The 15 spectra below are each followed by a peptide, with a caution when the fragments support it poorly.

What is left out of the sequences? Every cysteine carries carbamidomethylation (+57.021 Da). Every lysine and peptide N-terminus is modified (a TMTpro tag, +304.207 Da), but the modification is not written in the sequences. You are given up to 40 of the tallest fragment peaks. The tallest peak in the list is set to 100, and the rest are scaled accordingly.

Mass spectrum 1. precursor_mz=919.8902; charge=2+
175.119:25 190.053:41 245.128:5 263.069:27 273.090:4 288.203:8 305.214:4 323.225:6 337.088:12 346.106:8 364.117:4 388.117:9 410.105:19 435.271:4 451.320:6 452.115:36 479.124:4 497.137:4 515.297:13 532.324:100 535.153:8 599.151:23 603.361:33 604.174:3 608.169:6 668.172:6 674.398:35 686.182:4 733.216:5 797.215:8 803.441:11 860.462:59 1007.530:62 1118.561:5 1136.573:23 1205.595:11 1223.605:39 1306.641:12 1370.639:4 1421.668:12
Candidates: no reliable match

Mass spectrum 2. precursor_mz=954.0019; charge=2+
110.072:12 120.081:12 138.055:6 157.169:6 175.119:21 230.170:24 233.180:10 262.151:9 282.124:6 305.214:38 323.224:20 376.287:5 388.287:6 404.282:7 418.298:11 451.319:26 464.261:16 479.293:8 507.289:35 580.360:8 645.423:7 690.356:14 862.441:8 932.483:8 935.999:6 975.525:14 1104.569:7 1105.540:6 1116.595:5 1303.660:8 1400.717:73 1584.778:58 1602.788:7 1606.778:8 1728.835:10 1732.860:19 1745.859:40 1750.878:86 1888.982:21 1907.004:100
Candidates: no peptide assigned

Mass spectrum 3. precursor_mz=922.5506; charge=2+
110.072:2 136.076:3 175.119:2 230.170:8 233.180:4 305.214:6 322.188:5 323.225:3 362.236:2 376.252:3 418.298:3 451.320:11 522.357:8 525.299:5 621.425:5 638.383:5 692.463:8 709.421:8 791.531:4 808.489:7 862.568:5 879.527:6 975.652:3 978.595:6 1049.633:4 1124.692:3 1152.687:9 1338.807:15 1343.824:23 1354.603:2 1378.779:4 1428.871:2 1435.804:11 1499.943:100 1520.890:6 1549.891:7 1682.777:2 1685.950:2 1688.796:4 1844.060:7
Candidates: no peptide assigned

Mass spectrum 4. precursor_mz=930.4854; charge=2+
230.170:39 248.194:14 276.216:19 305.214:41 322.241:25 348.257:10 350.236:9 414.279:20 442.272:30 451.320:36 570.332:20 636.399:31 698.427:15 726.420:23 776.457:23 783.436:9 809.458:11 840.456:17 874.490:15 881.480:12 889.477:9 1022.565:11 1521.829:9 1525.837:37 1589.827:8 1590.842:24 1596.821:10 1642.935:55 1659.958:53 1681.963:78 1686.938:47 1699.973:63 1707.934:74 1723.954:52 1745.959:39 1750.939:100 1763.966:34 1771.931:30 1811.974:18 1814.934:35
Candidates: unknown

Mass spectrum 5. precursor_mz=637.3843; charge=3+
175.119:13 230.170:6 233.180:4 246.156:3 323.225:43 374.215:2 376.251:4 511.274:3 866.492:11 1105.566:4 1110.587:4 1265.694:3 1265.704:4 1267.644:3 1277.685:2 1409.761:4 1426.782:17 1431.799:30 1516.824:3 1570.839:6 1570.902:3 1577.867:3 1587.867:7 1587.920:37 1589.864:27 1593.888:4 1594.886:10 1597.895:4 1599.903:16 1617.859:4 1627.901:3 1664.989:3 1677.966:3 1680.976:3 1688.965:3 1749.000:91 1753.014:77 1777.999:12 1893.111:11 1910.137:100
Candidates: unknown

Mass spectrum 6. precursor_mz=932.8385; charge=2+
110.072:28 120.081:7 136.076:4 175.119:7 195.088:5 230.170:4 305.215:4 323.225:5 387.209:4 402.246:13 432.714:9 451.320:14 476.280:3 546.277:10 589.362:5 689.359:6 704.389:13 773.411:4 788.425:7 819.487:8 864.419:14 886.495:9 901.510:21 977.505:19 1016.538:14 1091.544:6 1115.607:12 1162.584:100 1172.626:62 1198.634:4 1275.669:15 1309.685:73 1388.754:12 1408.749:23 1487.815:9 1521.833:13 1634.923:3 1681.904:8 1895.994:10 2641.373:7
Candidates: no peptide assigned

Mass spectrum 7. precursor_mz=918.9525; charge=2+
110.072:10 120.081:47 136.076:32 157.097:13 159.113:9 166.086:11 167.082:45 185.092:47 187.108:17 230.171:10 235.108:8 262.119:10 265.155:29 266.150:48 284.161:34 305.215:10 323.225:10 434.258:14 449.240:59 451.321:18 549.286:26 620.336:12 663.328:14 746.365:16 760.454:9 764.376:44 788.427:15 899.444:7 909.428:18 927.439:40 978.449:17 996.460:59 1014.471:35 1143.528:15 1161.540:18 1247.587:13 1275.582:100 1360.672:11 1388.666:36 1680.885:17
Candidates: unidentified

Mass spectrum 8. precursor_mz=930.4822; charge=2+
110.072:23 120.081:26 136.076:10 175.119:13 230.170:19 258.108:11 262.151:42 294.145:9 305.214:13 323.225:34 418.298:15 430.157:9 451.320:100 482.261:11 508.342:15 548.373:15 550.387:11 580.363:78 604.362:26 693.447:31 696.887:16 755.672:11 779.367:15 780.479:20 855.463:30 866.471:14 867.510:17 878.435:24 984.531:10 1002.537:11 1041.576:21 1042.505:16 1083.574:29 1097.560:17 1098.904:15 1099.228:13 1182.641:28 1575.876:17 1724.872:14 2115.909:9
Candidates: no confident match

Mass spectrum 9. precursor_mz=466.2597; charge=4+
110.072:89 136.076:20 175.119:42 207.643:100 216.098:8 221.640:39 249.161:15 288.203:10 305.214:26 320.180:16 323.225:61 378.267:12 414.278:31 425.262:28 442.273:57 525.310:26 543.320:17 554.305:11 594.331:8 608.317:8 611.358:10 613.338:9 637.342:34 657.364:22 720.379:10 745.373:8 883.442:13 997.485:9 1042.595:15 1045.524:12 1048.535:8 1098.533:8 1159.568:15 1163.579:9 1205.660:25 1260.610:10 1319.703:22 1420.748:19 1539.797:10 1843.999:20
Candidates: not identified

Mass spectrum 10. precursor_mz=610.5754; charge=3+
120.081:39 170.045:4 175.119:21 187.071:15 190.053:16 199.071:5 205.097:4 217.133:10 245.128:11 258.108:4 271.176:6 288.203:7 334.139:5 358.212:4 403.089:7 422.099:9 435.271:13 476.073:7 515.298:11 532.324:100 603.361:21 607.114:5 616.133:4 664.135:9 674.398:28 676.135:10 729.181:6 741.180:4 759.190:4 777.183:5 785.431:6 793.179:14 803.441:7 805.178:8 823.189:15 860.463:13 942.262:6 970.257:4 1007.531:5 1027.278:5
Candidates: not identified

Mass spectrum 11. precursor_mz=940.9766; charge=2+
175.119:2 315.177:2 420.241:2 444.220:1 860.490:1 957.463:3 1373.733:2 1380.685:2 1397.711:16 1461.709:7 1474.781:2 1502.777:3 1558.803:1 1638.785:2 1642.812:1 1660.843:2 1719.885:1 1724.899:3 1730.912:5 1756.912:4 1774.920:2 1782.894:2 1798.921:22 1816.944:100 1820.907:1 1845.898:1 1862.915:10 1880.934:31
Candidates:
* DNGIRPSSLEEM(ox)GR (fairly confident)
Formula: C70[13C]7H130N22[15N]2O28S | Intensity explained: 31% | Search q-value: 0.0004 | Residues whose order the peaks leave open: N2-R5, P6-E10, M12-G13
Identified fragments:
175.119	y1+
1461.709	y13+
420.241	b1+
860.490	b5+
1373.733	b10+
1502.777	b11+
315.177	y3-CH4SO+
444.220	y4-CH4SO+
957.463	y9-CH4SO+
1397.711	y13-CH4SO+
1474.781	a11+
1880.934	precursor+

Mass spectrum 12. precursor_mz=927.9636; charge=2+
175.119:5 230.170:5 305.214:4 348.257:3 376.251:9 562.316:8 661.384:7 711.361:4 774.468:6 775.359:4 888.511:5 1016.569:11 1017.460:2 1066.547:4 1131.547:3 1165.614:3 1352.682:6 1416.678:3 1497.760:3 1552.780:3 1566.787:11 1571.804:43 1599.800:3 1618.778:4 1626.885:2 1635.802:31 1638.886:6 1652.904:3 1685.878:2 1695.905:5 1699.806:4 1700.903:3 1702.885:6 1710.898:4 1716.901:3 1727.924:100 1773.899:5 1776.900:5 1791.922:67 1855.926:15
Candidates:
* AGEVLNQPM(ox)MM(ox)AAR (doubtful)
* AGEVLNQPM(ox)M(ox)MAAR (doubtful)
* AGEVLNQPMM(ox)M(ox)AAR (doubtful)
Identified fragments for the leading candidate:
175.119	y1+
376.251	b1+
562.316	b3+
661.384	b4+
774.468	b5+
888.511	b6+
1016.569	b7+
775.359	y7-CH4SO+
1017.460	y9-CH4SO+
348.257	a1+
305.214	cleaved tag

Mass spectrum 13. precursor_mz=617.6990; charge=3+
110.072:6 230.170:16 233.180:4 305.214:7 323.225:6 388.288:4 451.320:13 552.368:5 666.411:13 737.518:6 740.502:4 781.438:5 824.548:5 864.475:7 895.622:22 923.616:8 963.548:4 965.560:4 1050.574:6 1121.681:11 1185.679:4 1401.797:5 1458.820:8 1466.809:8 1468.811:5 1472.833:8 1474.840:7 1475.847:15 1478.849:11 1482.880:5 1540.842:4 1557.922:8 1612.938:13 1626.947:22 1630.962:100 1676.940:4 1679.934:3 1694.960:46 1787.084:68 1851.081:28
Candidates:
* KSVM(ox)DNTK (confident)
Formula: C61[13C]21H142N14[15N]6O24S | Intensity explained: 27% | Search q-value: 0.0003 | Residues whose order the peaks leave open: none
Identified fragments:
451.320	y1+
552.368	y2+
666.411	y3+
781.438	y4+
737.518	b1+
824.548	b2+
923.616	b3+
1185.679	b5+
864.475	y5-CH4SO+
963.548	y6-CH4SO+
1050.574	y7-CH4SO+
1121.681	b5-CH4SO+
895.622	a3+
1851.081	precursor+
305.214	cleaved tag

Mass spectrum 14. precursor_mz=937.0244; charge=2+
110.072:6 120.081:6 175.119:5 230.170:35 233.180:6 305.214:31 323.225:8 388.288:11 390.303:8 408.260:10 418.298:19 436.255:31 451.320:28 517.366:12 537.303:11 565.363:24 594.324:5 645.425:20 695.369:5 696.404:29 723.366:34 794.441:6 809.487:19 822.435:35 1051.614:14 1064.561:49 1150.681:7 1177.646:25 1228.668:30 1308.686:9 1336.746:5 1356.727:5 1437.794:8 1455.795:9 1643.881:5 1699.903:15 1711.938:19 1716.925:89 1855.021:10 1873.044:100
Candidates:
* MTGEVLEIMNK (confident)
Formula: C69[13C]14H143N15[15N]4O24S2 | Intensity explained: 60% | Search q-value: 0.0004 | Residues whose order the peaks leave open: L6-E7
Identified fragments:
451.320	y1+
565.363	y2+
696.404	y3+
809.487	y4+
1051.614	y6+
1150.681	y7+
1336.746	y9+
1437.794	y10+
436.255	b1+
537.303	b2+
594.324	b3+
723.366	b4+
822.435	b5+
1064.561	b7+
1177.646	b8+
1308.686	b9+
408.260	a1+
695.369	a4+
794.441	a5+
1873.044	precursor+
305.214	cleaved tag

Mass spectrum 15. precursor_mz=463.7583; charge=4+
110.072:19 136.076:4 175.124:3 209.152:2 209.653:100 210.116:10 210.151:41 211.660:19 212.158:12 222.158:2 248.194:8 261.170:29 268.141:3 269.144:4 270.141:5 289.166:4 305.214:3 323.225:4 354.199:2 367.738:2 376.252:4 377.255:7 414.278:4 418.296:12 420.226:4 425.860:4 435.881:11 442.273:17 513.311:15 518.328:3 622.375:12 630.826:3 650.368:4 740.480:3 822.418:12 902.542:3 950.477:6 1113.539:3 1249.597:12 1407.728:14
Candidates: none found

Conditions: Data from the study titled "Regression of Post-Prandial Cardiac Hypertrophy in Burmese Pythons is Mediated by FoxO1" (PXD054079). The biological material was derived from Python bivittatus. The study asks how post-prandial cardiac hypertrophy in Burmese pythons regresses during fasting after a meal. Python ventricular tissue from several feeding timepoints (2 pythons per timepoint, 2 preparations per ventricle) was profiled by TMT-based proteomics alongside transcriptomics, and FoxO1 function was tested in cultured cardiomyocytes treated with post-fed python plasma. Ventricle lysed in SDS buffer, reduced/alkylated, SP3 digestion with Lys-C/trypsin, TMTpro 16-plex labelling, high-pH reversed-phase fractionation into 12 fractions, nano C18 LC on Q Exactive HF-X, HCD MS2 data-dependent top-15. Protease: trypsin. Run on Q Exactive HF-X. Charge deconvolution was applied to those fragments whose charge was readable.